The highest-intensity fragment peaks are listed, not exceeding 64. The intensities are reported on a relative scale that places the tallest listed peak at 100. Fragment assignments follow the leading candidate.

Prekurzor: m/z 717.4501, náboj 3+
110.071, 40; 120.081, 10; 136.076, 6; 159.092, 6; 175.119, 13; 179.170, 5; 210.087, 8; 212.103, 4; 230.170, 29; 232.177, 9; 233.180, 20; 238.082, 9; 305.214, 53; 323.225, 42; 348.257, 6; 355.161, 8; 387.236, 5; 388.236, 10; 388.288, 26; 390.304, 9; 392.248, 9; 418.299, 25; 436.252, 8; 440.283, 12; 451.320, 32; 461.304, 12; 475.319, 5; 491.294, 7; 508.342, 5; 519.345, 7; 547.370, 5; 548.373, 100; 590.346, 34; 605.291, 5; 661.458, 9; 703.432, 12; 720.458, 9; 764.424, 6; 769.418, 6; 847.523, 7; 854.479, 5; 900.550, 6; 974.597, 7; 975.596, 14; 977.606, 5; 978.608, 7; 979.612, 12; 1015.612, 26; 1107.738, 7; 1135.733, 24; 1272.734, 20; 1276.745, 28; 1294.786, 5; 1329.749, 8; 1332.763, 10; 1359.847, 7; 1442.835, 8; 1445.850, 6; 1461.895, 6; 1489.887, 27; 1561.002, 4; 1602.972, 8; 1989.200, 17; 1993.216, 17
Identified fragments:
305.214  intact tag
355.161  internal PAGE
387.236  y4-NH3++
390.304  a1
418.299  b1
451.320  y1
475.319  b2
548.373  y2
590.346  b3
661.458  y3
703.432  b4
847.523  y5
900.550  y6-H2O
1015.612  y7
1107.738  a5
1135.733  b5
1461.895  a9
1489.887  b9
1561.002  y9
1602.972  b10
Possible sequences:
#1 [TMTpro]-IGDLK[TMTpro]PAGEIPK[TMTpro], 99%
Theoretical neutral mass: 2149.3292 Da
Intensity explained: 44%
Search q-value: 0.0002
From protein: DENN domain containing 6A (Dennd6a, D4A544)
Location: 365-376
Protein's organism: Rattus norvegicus
Measured neutral mass: 2149.328 Da

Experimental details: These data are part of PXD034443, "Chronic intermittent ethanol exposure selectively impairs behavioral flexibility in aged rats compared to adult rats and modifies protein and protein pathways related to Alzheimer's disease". Organism: Rattus norvegicus. Recorded for this sample: material: hippocampus; time: aged (70 weeks old at start); tmt mix: ethanol gavage and water gavage rats; fraction: 11. enzyme=trypsin. Instrument | Q Exactive HF.